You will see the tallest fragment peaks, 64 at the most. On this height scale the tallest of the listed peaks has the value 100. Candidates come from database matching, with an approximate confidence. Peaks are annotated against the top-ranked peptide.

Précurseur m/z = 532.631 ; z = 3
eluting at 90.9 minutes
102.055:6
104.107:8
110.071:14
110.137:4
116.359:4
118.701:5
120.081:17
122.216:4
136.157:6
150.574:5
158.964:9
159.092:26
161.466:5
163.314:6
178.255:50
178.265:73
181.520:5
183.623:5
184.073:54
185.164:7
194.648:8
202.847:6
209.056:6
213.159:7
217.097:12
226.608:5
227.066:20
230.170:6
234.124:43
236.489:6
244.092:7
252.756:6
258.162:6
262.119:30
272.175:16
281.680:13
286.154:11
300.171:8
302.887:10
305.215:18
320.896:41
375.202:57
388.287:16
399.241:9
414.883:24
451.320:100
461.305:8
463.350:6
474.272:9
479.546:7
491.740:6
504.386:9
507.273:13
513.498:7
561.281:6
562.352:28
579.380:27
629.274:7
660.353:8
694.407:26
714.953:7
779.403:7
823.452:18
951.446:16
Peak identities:
451.320  y1 +K(tmtpro)
579.380  y2 +Q
694.407  y3 +D
823.452  y4 +E
262.119  b2 +NF
375.202  b3 +I
474.272  b4 +V
660.353  b5 +W
562.352  y2-NH3
281.680  y2-NH3^2+
234.124  a2
399.241  IVW internal
102.055  imm E
120.081  imm F
159.092  imm W
305.215  cleaved tag
Likeliest peptide: NFIVWLEDQK(tmtpro)
Estimated probability: 0.99
Alternative assignments: none
Elemental formula: C69[13C]7H115N15[15N]2O20
Neutral mass: 1594.871 Da

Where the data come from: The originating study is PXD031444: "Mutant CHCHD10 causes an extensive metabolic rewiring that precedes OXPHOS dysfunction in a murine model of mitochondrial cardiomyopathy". Sample from Mus musculus. Conditions of this sample: material: heart. The digesting enzyme was trypsin. Peptides were fragmented with HCD and the spectra were recorded on Orbitrap Fusion Lumos.